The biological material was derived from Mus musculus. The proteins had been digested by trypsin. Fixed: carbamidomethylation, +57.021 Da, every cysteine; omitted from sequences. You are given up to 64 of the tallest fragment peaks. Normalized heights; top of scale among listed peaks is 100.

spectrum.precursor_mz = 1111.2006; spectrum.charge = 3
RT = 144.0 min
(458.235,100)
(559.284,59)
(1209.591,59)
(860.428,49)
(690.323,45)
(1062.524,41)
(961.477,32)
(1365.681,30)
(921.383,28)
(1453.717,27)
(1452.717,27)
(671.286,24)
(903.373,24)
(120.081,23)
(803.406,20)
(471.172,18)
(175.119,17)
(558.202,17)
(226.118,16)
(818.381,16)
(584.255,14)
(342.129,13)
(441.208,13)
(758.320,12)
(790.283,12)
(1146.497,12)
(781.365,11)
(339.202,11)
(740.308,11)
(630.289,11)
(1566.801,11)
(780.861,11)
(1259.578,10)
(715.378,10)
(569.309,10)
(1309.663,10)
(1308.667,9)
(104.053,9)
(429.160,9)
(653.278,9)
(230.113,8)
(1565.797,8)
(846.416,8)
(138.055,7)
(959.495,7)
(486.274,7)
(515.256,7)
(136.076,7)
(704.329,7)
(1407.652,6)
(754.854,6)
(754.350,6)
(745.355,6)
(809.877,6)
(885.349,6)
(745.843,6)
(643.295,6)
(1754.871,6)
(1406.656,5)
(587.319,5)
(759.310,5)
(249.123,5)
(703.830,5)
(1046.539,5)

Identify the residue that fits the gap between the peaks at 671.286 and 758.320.
A residue mass of 87.032, that of serine (S), matches the observed gap of 87.034.

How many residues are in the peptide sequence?
The peptide has 31 residues.

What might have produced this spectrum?
SPEDELSYPQLFTAGMLSGVFTTGIMTPGER [0.99]

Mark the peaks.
[(104.053, "immonium M"), (120.081, "immonium F"), (136.076, "immonium Y"), (175.119, "y1"), (226.118, "int PQ"), (230.113, "int TAG"), (249.123, "int FT"), (339.202, "int PQL"), (342.129, "int PED"), (429.160, "b4"), (441.208, "y4-NH3"), (458.235, "y4"), (471.172, "int PEDE"), (486.274, "int PQLF"), (558.202, "b5"), (559.284, "y5"), (584.255, "int PEDEL"), (587.319, "int PQLFT"), (643.295, "a6"), (653.278, "b6-H2O"), (671.286, "b6"), (690.323, "y6"), (740.308, "b7-H2O"), (758.320, "b7"), (803.406, "y7"), (860.428, "y8"), (903.373, "b8-H2O"), (921.383, "b8"), (961.477, "y9"), (1062.524, "y10"), (1146.497, "b10"), (1209.591, "y11"), (1259.578, "b11"), (1308.667, "y12"), (1309.663, "y12 isotope"), (1365.681, "y13"), (1406.656, "b12"), (1407.652, "b12 isotope"), (1452.717, "y14"), (1453.717, "y14 isotope"), (1565.797, "y15"), (1566.801, "y15 isotope")]

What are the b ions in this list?
b4, b5, b6, b7, b8, b10, b11 and b12.